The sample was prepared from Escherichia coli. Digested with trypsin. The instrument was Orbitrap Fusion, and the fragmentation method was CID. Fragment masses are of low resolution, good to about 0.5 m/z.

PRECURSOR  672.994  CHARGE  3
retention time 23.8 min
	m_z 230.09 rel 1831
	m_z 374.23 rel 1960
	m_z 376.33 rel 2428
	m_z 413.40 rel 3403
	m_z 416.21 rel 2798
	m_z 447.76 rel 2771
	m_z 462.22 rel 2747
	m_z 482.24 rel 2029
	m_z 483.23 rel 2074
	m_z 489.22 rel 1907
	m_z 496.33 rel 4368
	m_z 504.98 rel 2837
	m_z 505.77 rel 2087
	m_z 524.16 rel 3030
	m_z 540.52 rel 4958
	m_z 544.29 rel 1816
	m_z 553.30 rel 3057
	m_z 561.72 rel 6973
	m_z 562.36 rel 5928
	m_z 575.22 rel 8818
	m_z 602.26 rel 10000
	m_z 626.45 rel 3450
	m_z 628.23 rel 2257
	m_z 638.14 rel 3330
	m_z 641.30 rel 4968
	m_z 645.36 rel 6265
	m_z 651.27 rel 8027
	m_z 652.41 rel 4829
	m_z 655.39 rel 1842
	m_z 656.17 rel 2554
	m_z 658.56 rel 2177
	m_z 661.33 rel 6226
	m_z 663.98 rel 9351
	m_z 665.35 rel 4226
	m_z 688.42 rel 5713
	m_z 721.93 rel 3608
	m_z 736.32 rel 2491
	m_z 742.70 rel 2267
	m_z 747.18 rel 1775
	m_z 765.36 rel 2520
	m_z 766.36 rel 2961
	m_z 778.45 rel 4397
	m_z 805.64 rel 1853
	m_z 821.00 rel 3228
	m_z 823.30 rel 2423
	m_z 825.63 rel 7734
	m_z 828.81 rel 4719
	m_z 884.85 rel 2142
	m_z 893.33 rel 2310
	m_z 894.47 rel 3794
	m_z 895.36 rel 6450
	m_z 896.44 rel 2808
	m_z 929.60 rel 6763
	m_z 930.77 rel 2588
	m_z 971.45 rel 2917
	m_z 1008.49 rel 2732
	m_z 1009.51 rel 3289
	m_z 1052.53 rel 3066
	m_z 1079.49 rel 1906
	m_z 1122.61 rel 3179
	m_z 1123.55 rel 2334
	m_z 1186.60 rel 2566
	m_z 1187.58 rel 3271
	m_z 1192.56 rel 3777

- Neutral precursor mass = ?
  With 1.00728 as the proton mass, (m/z − 1.00728) × 3 = 2015.960 Da.

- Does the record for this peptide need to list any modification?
  Yes, report a TMT 6/10/11-plex tag on the N-terminus.

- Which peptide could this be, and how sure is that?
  {"[TMT6plex]-SGAYQSWIEQNYEGR": 0.99}

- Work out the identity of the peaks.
  b2 at 374.23, y8²⁺ at 504.98, y4 at 524.16, b8²⁺ at 561.72, b9²⁺ at 626.45, y5 at 638.14, y10²⁺ at 641.30, b5 at 736.32, b11²⁺ at 747.18, y6 at 766.36, b6 at 823.30, b12²⁺ at 828.81, b13²⁺ at 893.33, y7 at 895.36, y7 M+1 at 896.44, y8 at 1008.49, b7 at 1009.51, b8 at 1122.61, b8 M+1 at 1123.55